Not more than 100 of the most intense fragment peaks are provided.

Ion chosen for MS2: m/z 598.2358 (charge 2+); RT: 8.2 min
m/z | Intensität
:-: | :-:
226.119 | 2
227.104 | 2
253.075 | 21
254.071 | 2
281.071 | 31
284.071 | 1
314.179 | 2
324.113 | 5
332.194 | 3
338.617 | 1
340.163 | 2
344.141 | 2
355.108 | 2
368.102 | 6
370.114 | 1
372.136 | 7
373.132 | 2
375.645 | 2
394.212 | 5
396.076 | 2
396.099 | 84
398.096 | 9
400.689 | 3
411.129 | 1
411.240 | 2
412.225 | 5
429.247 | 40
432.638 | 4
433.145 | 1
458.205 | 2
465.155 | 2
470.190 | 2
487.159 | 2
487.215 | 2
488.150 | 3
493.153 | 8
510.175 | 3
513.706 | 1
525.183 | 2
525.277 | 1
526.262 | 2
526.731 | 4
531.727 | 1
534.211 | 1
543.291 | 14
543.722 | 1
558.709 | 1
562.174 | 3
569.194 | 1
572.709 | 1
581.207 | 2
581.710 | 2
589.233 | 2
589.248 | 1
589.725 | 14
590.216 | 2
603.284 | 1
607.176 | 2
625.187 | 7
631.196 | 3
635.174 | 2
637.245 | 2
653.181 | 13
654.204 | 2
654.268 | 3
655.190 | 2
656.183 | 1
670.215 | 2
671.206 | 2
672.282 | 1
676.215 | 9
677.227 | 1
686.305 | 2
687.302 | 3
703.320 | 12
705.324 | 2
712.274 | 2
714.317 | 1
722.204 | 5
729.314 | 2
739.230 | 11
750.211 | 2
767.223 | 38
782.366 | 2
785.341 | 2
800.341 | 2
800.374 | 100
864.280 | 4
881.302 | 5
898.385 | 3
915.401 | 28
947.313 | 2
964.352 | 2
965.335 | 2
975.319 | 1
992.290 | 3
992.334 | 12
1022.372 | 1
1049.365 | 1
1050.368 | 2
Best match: C[Pyro-carbamidomethyl]HDPC[Carbamidomethyl]NPQGK
Certainty: very likely
Share of listed intensity explained: 78%
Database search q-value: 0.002
Observed mass: 1194.457 Da
Stretches of unproven order: none
Assigned peaks:
- y7, 800.374
- b3, 396.099
- y4, 429.247
- b6, 767.223
- b2, 281.071
- y8, 915.401
- a2, 253.075
- y5, 543.291
- parent-NH3++, 589.725
- b5, 653.181
- b8, 992.334
- y6, 703.320
- a6, 739.230
- b4, 493.153
- a5, 625.187
- internal PC[Carbamidomethyl]N, 372.136
- a3, 368.102
- y4-NH3, 412.225
- y9++, 526.731
- b7++, 432.638
- b7, 864.280
- y7++, 400.689
- y8-NH3, 898.385
- internal HDPC[Carbamidomethyl], 510.175
- internal PC[Carbamidomethyl]NPQG, 654.268
- y3, 332.194
- internal DPC[Carbamidomethyl]N, 487.159
- y5-NH3, 526.262
- y8++, 458.205
- parent-H2O++, 589.233
- internal NPQ, 340.163
- b9 13C, 1050.368
- internal PQ, 226.119
- b5-H2O, 635.174
- b9++, 525.183
- a4, 465.155
- b9, 1049.365
- b8-NH3, 975.319

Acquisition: Material from Adineta vaga was analysed. Recorded for this sample: material: whole animal soluble protein extract. Cleavage enzyme: trypsin. The mass spectrometer was timsTOF Pro.